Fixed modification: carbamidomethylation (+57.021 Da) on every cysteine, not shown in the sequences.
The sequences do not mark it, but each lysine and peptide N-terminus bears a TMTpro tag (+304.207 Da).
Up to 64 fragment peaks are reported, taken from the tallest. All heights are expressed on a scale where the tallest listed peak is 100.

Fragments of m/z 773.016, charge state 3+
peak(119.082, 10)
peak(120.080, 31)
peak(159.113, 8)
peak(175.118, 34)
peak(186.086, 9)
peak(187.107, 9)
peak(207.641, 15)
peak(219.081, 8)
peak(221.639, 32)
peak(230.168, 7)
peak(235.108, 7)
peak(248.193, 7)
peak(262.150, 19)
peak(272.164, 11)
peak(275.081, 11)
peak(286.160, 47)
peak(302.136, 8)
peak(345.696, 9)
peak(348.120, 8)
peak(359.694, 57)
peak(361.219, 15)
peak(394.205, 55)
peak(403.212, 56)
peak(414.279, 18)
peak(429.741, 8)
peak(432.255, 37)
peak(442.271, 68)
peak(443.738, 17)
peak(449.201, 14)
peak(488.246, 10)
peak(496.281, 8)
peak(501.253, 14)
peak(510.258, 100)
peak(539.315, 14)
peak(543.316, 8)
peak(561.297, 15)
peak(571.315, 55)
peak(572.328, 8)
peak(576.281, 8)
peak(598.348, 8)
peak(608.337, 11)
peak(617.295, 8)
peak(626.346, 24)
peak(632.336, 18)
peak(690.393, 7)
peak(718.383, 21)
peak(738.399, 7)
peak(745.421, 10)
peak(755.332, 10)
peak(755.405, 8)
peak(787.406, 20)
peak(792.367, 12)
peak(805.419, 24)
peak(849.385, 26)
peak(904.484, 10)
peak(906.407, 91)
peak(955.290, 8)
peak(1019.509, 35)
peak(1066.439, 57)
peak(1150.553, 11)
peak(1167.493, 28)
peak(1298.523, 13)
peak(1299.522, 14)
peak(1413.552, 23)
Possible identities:
1. HEFSVDMTCGGCAEAVSR: 99%
PTMs: only the fixed ones; Explained intensity: 84%; Neutral mass: 2316.026 Da; Order not shown by the fragments: none
Annotation:
peak(119.082, 10) <unassigned>
peak(120.080, 31) <imm. F>
peak(159.113, 8) <internal SV-CO>
peak(175.118, 34) <y1+>
peak(186.086, 9) <unassigned>
peak(187.107, 9) <internal SV>
peak(207.641, 15) <unassigned>
peak(219.081, 8) <unassigned>
peak(221.639, 32) <b1++>
peak(230.168, 7) <unassigned>
peak(235.108, 7) <internal FS>
peak(248.193, 7) <unassigned>
peak(262.150, 19) <y2+>
peak(272.164, 11) <unassigned>
peak(275.081, 11) <internal CGG>
peak(286.160, 47) <b2++>
peak(302.136, 8) <internal SVD>
peak(345.696, 9) <unassigned>
peak(348.120, 8) <internal DMT>
peak(359.694, 57) <b3++>
peak(361.219, 15) <y3+>
peak(394.205, 55) <b4-H2O++>
peak(403.212, 56) <b4++>
peak(414.279, 18) <a1+>
peak(429.741, 8) <unassigned>
peak(432.255, 37) <y4+>
peak(442.271, 68) <b1+>
peak(443.738, 17) <b5-H2O++>
peak(449.201, 14) <internal FSVD>
peak(488.246, 10) <unassigned>
peak(496.281, 8) <unassigned>
peak(501.253, 14) <b6-H2O++>
peak(510.258, 100) <b6++>
peak(539.315, 14) <unassigned>
peak(543.316, 8) <a2+>
peak(561.297, 15) <y5+>
peak(571.315, 55) <b2+>
peak(572.328, 8) <unassigned>
peak(576.281, 8) <unassigned>
peak(598.348, 8) <unassigned>
peak(608.337, 11) <unassigned>
peak(617.295, 8) <b8-H2O++>
peak(626.346, 24) <unassigned>
peak(632.336, 18) <y6+>
peak(690.393, 7) <a3+>
peak(718.383, 21) <b3+>
peak(738.399, 7) <unassigned>
peak(745.421, 10) <unassigned>
peak(755.332, 10) <unassigned>
peak(755.405, 8) <unassigned>
peak(787.406, 20) <b4-H2O+>
peak(792.367, 12) <y7+>
peak(805.419, 24) <b4+>
peak(849.385, 26) <y8+>
peak(904.484, 10) <b5+>
peak(906.407, 91) <y9+>
peak(955.290, 8) <unassigned>
peak(1019.509, 35) <b6+>
peak(1066.439, 57) <y10+>
peak(1150.553, 11) <b7+>
peak(1167.493, 28) <y11+>
peak(1298.523, 13) <y12+>
peak(1299.522, 14) <y12+ isotope>
peak(1413.552, 23) <y13+>

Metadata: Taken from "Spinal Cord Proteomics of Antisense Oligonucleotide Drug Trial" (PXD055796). The sample is from Homo sapiens. Sample details: run type: fraction series; material: spinal cord tissue; extract: high-pH reversed-phase peptide fraction; fraction: 54. Digested with trypsin. Instrument: Orbitrap Astral, HCD.